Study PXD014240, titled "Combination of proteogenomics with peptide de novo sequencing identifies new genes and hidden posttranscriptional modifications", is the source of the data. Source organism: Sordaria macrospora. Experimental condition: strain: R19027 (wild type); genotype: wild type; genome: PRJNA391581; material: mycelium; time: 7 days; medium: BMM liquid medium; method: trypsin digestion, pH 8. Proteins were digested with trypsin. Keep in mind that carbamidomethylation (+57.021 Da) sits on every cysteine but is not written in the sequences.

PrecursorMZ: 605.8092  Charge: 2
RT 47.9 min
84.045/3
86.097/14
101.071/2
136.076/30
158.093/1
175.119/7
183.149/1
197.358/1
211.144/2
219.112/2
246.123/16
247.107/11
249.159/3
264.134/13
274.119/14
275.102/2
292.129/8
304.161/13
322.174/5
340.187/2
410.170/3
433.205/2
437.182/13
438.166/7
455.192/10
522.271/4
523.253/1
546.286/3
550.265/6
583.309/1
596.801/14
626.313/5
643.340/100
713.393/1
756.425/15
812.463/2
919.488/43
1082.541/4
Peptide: QYYIPLEER
Posterior probability: 99%
Next best: none in contention
PTMs: none; Elemental formula: C56H83N13O17; Mass error: +0.7 ppm; Explained intensity: 88%; Bonds covered: 8 of 8; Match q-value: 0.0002; Protein: ATP-dependent RNA helicase SUB2 (SMACR_05233, A0A8S8ZT97); Taxon: Sordaria macrospora; Neutral mass: 1209.604 Da
Interpreted peaks:
84.045	imm. E-H2O
86.097	imm. L/I
101.071	a1
136.076	imm. Y
158.093	y1-NH3
175.119	y1
183.149	internal-IP-CO
211.144	internal-IP
264.134	a2
274.119	b2-H2O
275.102	b2-NH3
292.129	b2
304.161	y2
322.174	y5(2+)
340.187	internal-PLE
433.205	y3
437.182	b3-H2O
438.166	b3-NH3
455.192	b3
546.286	y4
550.265	b4-H2O
596.801	prec-H2O(2+)
626.313	y5-NH3
643.340	y5
756.425	y6
919.488	y7
1082.541	y8